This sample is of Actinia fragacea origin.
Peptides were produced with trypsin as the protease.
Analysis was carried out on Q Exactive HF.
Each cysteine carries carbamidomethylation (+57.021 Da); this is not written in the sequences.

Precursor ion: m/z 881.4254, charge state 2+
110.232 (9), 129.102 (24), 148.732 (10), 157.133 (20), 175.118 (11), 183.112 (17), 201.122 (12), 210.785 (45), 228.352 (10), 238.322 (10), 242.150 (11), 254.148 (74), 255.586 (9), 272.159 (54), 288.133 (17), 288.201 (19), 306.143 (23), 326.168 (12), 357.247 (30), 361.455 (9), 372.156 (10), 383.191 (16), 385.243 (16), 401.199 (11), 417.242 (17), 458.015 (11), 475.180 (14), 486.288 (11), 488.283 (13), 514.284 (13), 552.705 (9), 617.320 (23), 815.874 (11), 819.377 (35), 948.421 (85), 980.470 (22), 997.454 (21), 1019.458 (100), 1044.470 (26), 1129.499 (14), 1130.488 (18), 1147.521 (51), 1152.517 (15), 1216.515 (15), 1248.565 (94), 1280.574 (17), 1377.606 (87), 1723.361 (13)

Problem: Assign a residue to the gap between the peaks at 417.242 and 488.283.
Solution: Between the peaks lies a gap of 71.041, matching alanine (A), for which the residue mass is 71.037.

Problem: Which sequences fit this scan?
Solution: LSAIETQAESDEAEIR 99%

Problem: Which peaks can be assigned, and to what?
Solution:
1019.458,y9
1248.565,y11
1377.606,y12
948.421,y8
254.148,b3-H2O
272.159,b3
1147.521,y10
819.377,y7
357.247,a4
617.320,y5
288.201,y2
1130.488,y10-NH3
417.242,y3
183.112,b2-H2O
385.243,b4
1129.499,y10-H2O
488.283,y4
514.284,b5
201.122,b2
486.288,a5
815.874,y15-H2O²⁺
175.118,y1
401.199,internal-SAIE

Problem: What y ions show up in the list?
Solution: y1, y2, y3, y4, y5, y7, y8, y9, y10, y11 and y12.

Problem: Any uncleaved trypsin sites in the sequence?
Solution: None present.

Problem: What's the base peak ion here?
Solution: At m/z 1019.458: y9, corresponding to the last 9 residues (AESDEAEIR), charge 1+.